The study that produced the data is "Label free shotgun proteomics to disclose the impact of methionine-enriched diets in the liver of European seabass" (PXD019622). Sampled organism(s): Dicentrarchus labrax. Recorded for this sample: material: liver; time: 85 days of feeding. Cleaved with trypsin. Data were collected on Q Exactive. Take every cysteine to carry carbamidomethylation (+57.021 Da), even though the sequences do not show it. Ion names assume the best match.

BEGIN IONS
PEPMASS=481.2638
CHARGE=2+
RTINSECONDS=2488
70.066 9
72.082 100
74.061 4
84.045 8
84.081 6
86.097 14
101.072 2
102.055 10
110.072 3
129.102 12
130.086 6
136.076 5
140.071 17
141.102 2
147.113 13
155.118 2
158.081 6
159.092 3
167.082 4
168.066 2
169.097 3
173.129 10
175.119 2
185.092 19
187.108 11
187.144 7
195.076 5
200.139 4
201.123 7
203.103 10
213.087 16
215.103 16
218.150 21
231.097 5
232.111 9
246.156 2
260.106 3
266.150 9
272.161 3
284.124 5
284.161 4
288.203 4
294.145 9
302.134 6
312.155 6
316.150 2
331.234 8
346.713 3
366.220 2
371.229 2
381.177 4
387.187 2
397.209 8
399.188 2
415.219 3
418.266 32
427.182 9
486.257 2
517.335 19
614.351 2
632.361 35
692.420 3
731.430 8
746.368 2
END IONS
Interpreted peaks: 147.11: y1 +K; 218.15: y2 +A; 331.23: y3 +L; 418.27: y4 +S; 517.34: y5 +V; 632.36: y6 +D; 731.43: y7 +V; 366.22: y7++; 231.10: b2 +ET; 129.10: y1-H2O; 130.09: y1-NH3; 200.14: y2-H2O; 201.12: y2-NH3; 614.35: y6-H2O; 213.09: b2-H2O; 312.16: b3-H2O; 427.18: b4-H2O; 102.06: a1; 203.10: a2; 169.10: internal VS-H2O; 187.11: internal VS; 215.10: internal VD; 272.16: internal SLA; 284.12: internal DVS-H2O; 302.13: internal DVS; 316.15: internal TVD; 371.23: internal VSLA; 415.22: internal TVDV; 72.08: imm(V); 74.06: imm(T); 84.05: imm(E-H2O); 84.08: imm(K-NH3); 86.10: imm(L/I)
Likeliest peptide: ETVDVSLAK - 99%
Mods: none | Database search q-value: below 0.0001 | Observed mass: 960.513 Da | Order taken from the database: E1-T2